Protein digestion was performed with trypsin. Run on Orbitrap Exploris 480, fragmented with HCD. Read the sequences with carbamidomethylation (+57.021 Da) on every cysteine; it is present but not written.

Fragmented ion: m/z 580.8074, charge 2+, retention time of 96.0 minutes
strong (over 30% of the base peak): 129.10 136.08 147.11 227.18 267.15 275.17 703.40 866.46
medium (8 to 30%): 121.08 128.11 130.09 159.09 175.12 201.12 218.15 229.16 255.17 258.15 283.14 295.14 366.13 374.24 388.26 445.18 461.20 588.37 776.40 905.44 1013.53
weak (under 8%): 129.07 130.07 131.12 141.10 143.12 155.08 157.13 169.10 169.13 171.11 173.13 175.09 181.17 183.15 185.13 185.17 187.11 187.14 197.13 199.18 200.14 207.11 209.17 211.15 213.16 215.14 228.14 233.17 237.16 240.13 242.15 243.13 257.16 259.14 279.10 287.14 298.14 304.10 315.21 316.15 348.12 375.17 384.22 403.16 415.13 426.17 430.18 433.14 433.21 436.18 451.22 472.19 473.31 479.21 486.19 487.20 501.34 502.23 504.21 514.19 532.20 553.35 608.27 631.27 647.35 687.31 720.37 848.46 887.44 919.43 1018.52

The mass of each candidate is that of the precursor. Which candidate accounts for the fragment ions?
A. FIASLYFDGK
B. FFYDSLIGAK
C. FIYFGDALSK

B fits best. The counts of b and y ions that match are 2 for A, 10 for B and 3 for C.

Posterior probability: 0.90
Ion assignments:
mz,ion
129.07,int GA
129.10,y1-H2O
130.09,y1-NH3
136.08,immonium Y
143.12,int IG-CO
147.11,y1
171.11,int IG
199.18,int LI-CO
200.14,y2-H2O
201.12,y2-NH3
218.15,y2
227.18,int LI
242.15,int IGA
257.16,y3-H2O
258.15,y3-NH3
267.15,a2
275.17,y3
279.10,int YD
295.14,b2
298.14,int DSL-H2O
316.15,int DSL
348.12,int YDS-H2O
366.13,int YDS
388.26,y4
426.17,int FYD
479.21,int YDSL
501.34,y5
588.37,y6
703.40,y7
866.46,y8
1013.53,y9